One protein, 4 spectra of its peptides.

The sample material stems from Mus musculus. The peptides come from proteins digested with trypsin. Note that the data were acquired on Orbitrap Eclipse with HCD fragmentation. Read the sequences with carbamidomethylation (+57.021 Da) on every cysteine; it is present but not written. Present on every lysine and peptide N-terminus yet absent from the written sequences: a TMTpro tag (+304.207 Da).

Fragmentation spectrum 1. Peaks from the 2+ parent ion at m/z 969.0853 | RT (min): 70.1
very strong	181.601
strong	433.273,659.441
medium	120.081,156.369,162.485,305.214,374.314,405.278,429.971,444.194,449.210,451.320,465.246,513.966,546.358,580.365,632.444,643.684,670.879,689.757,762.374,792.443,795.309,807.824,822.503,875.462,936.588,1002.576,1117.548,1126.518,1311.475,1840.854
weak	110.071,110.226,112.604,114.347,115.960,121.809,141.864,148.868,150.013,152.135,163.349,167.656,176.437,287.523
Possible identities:
#1 QLIYIPLPDEK (0.99)
Labelled peaks:
b1: 433.27
b3: 659.44
b2: 546.36
b4: 822.50
y4: 792.44
y6: 1002.58
y1: 451.32
intact tag: 305.21
y2: 580.37
a1: 405.28

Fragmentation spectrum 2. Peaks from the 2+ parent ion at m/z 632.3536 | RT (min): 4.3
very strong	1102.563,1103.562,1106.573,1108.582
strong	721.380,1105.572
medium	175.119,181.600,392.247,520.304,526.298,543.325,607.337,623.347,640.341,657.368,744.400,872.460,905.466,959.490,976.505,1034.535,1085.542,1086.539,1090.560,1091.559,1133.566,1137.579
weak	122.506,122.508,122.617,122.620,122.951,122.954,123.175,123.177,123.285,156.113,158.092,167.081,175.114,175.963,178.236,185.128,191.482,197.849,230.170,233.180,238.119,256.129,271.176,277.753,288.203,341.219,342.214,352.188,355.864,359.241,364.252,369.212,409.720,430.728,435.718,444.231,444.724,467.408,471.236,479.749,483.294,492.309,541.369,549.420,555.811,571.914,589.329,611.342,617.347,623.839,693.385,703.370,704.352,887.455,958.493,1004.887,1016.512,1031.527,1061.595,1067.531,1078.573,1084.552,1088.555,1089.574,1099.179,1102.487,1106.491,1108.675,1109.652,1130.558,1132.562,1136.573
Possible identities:
#1 SQSNPSALR (0.99)
Labelled peaks:
b4: 721.38
y1: 175.12
y5: 543.33
y5-NH3: 526.30
precursor-H2O++: 623.35
y8: 872.46
y6: 657.37
b3: 607.34
b7: 976.51
b1: 392.25
y7: 744.40
b2: 520.30
b6: 905.47
y6-NH3: 640.34
b7-H2O: 958.49
precursor-NH3++: 623.84
y2-NH3: 271.18
internal-PSA-H2O: 238.12
a2: 492.31
y2: 288.20
internal-PSA: 256.13
internal-PSAL: 369.21
y1-NH3: 158.09
b4-H2O: 703.37
y3: 359.24
b4-NH3: 704.35
a4: 693.39
a1: 364.25
y3-NH3: 342.21
b6-H2O: 887.46
b3-H2O: 589.33

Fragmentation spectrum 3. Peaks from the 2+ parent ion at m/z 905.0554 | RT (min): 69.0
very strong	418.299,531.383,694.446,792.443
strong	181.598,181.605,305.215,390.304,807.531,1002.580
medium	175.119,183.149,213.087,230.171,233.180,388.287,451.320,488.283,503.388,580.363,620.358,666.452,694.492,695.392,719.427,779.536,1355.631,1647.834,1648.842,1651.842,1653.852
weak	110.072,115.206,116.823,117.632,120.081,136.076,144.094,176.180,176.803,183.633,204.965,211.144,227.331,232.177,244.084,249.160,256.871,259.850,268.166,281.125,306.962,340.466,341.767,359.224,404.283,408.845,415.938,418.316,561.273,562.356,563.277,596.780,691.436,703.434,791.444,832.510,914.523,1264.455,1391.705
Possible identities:
#1 LIYIPLPDEK (0.99)
Labelled peaks:
b3: 694.45
b1: 418.30
y4: 792.44
b2: 531.38
y6: 1002.58
b4: 807.53
a1: 390.30
intact tag: 305.22
y1: 451.32
y2: 580.36
a3: 666.45
a2: 503.39
a4: 779.54
internal-IP-CO: 183.15
internal-PD: 213.09
y3: 695.39
imm. Y: 136.08
y2-H2O: 562.36
internal-IP: 211.14

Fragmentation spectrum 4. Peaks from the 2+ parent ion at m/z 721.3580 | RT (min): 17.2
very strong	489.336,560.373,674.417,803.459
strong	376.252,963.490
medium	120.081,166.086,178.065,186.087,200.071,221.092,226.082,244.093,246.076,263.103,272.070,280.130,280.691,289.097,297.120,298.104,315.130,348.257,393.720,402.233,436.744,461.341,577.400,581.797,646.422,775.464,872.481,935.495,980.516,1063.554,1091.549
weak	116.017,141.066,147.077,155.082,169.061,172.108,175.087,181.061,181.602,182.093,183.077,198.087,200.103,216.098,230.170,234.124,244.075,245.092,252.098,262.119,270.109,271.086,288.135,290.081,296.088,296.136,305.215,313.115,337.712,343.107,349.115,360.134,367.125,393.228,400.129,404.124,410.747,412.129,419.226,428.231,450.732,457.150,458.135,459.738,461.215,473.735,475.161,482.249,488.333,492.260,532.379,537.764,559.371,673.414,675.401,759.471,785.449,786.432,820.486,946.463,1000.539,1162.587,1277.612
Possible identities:
#1 AIANECQANF (0.99)
Labelled peaks:
b2: 489.34
b5: 803.46
b3: 560.37
b4: 674.42
b1: 376.25
b6: 963.49
internal-CQ: 289.10
a5: 775.46
a6: 935.50
y2-NH3: 263.10
imm. F: 120.08
internal-AN: 186.09
b7: 1091.55
internal-ANE-H2O: 297.12
internal-EC-H2O: 272.07
internal-NE: 244.09
internal-ANE: 315.13
y2: 280.13
a2: 461.34
a1: 348.26
a4: 646.42
internal-NE-H2O: 226.08
a7: 1063.55
y1: 166.09
internal-CQA: 360.13
intact tag: 305.22
internal-ANEC: 475.16
b5-H2O: 785.45
b8: 1162.59
a3: 532.38
internal-QA: 200.10
b6-NH3: 946.46
y4-H2O: 461.22
y2-H2O: 262.12
internal-EC: 290.08
internal-QA-CO: 172.11
internal-NE-CO: 216.10
b5-NH3: 786.43
internal-NEC: 404.12

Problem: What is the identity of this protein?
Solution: Transitional endoplasmic reticulum ATPase (Vcp, Q01853).

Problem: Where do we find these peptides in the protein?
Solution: SQSNPSALR (457-465), AIANECQANF (530-539), QLIYIPLPDEK (641-651), LIYIPLPDEK (642-651).

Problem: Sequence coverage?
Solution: The peptides cover 30 of the 806 residues, i.e. 4%.